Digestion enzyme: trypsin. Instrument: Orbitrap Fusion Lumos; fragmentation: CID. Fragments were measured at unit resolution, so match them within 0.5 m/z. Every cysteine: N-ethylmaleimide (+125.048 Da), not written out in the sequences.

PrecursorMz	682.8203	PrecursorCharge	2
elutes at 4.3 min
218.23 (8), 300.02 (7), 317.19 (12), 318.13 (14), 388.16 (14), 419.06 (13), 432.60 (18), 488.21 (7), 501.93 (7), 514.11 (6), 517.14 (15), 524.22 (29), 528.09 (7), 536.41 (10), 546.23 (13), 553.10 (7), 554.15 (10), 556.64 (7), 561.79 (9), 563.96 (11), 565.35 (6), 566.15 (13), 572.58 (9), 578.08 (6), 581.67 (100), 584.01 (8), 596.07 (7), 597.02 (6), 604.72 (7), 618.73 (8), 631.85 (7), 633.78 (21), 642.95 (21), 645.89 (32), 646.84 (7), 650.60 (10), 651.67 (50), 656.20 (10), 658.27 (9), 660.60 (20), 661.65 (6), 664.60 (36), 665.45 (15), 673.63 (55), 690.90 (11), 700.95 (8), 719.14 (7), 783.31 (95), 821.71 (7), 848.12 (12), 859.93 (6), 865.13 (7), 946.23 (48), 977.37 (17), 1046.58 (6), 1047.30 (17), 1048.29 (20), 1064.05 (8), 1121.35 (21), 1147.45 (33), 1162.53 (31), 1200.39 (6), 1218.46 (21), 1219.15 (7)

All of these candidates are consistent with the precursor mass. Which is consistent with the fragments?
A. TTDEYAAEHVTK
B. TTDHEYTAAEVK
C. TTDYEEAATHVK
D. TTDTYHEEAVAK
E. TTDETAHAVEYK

Candidate D.

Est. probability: 99%
Assignments: 218.23 [y2] | 317.19 [y3] | 318.13 [b3] | 388.16 [y4] | 419.06 [b4] | 517.14 [y5] | 524.22 [y9²⁺] | 554.15 [a5] | 563.96 [b5-H2O] | 581.67 [y10²⁺] | 645.89 [y6] | 646.84 [y6 iso1] | 673.63 [parent-H2O²⁺] | 719.14 [b6] | 783.31 [y7] | 848.12 [b7] | 946.23 [y8] | 977.37 [b8] | 1047.30 [y9] | 1048.29 [b9] | 1147.45 [b10] | 1162.53 [y10] | 1200.39 [b11-H2O] | 1218.46 [b11]